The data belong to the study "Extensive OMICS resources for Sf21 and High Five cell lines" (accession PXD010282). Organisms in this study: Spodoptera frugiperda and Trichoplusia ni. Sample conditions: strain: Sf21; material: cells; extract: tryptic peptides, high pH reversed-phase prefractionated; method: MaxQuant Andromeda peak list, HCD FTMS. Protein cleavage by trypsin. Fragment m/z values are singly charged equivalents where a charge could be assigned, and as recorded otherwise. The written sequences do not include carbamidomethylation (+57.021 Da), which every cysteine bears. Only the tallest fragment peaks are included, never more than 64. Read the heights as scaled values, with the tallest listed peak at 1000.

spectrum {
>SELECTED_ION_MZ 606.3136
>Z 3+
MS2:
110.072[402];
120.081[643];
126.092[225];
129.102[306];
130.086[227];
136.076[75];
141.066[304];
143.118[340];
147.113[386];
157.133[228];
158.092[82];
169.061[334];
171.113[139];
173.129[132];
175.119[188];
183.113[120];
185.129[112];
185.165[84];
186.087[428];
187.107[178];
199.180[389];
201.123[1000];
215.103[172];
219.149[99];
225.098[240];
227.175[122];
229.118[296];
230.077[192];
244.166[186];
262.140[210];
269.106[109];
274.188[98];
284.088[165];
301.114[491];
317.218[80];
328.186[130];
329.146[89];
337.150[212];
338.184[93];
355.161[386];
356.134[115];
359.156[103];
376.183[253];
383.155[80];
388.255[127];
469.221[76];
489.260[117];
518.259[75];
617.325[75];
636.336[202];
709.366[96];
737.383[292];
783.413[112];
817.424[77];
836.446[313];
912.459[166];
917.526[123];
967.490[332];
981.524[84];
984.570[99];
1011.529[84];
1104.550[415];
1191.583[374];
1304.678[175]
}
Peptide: ANDVILSHMVTFLNDK [near certain]
Modifications: none
Molecular formula: C80H129N21O25S
Theoretical neutral mass: 1815.9189 Da
Mass error: +0.0 ppm
Matched intensity: 68%
Cleavages seen: 12 of 15
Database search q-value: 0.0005
Observed mass: 1815.919 Da
Assignments:
201.123	LS internal
120.081	imm(F)
301.114	b3
186.087	b2
1104.550	y9
110.072	imm(H)
199.180	IL-CO internal
147.113	y1
1191.583	y10
169.061	b2-NH3
967.490	y8
836.446	y7
129.102	y1-H2O
737.383	y6
376.183	y3
225.098	SH internal
130.086	y1-NH3
262.140	y2
636.336	y5
230.077	ND internal
187.107	DV-CO internal
1304.678	y11
215.103	DV internal
284.088	b3-NH3
173.129	LS-CO internal
328.186	DVI internal
227.175	IL internal
183.113	LS-H2O internal
269.106	HM internal
359.156	y3-NH3
338.184	LSH internal
329.146	NDV internal
158.092	a2
383.155	b4-NH3
469.221	LSHM internal